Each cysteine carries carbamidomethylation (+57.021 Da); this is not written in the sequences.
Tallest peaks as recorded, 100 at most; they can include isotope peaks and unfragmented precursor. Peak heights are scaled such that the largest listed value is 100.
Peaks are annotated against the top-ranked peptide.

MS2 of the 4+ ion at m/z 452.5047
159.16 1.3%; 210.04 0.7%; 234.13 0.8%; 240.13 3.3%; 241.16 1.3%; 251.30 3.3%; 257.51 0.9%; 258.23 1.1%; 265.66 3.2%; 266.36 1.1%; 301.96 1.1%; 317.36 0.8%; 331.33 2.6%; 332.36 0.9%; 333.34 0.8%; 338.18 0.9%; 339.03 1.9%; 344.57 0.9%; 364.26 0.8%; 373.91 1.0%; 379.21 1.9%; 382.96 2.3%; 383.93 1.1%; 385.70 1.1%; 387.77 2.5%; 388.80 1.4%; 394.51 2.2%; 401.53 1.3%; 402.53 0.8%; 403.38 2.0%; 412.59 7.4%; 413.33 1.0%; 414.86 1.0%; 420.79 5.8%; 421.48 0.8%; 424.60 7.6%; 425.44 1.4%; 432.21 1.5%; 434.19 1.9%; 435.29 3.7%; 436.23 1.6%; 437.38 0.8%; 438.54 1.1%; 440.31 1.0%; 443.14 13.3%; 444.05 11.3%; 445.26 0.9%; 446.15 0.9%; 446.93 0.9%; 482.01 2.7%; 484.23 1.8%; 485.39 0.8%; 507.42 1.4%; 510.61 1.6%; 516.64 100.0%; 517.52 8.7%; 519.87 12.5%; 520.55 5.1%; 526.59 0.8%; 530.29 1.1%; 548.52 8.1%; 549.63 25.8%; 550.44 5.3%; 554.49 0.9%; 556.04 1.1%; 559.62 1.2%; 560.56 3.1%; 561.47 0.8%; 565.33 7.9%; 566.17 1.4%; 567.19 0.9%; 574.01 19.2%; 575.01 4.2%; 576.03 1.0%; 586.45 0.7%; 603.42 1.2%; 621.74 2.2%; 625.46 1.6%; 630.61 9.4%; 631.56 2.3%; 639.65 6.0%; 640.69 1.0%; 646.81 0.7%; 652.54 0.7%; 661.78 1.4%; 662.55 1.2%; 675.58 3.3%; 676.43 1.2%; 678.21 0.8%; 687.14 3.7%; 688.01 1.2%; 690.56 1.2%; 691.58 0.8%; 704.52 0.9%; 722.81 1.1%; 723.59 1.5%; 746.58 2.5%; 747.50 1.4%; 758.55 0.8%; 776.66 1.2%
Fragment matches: 331.33 y_3+ +PSK, 394.51 y_7++, 516.64 y_9++ +ED, 574.01 y_10++ +D, 687.14 y_12++ +LL, 251.30 b_2+ +LH, 435.29 b_4+ +LA, 548.52 b_5+ +L, 639.65 b_11++, 443.14 y_8-H2O++, 630.61 y_11++ or b_11-H2O++
Best match: LHLALLDEDKEAKPSK
Chance of being right: 99%
Elemental formula: C80H135N21O26 | Monoisotopic mass: 1805.9887 Da | Matched intensity: 46% | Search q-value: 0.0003 | Observed mass: 1805.990 Da | Order not fixed by the main ion series: L1-H2, L3-A4, E8-D9, K10-E11, A12-K13, P14-K16

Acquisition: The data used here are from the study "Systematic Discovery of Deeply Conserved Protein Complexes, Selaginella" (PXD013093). The sample material stems from Selaginella moellendorffii. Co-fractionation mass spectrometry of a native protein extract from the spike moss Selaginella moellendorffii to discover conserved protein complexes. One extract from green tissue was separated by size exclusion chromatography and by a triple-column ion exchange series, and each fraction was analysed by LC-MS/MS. Sample conditions: run type: fraction series; material: green tissue; extract: native protein extract, size exclusion chromatography; fraction: SEC fraction 30. Cleaved with trypsin. Instrument of acquisition: Orbitrap Fusion Lumos. Fragment tolerance: 0.5 m/z.